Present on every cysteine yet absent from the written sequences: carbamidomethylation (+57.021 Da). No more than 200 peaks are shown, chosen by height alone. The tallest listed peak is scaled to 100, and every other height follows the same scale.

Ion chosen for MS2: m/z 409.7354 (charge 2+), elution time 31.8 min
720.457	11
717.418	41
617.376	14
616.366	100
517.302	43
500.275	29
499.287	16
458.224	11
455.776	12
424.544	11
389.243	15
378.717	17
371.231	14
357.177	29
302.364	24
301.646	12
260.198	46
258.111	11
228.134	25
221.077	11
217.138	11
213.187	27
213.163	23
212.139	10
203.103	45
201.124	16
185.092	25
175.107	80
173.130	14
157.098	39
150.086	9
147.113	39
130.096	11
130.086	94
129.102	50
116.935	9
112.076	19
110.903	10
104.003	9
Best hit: TTVQELK
Chance of being right: 99%
Mods: none
Elemental formula: C35H63N9O13
Mass error: +2.1 ppm
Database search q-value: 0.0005
From protein: Sphingosine-1-phosphate lyase (DPL1, Q05567)
Observed mass: 817.456 Da
Stretches of unproven order: none
Matched peaks: 147.11 y1, 260.20 y2, 389.24 y3, 517.30 y4, 616.37 y5, 717.42 y6, 203.10 b2, 129.10 y1-H2O, 130.09 y1-NH3, 371.23 y3-H2O, 499.29 y4-H2O, 500.28 y4-NH3, 185.09 b2-H2O, 175.11 a2, 173.13 int TV-CO, 201.12 int TV, 228.13 int VQ, 258.11 int QE, 357.18 int VQE, 458.22 int TVQE

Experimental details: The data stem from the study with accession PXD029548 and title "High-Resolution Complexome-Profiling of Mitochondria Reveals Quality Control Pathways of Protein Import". The sample was taken from Saccharomyces cerevisiae. Mitochondria (1 mg) isolated by differential centrifugation, solubilised in 1% digitonin, separated by blue native gradient PAGE, cryo-sliced (300 µm); slices digested and analysed by LC-MS/MS on an Orbitrap Exploris 480. Experimental condition: material: isolated mitochondria; extract: digitonin-solubilised protein complexes, blue native gel slice; fraction: gel slice 113. Protease: trypsin. Recorded on Orbitrap Exploris 480.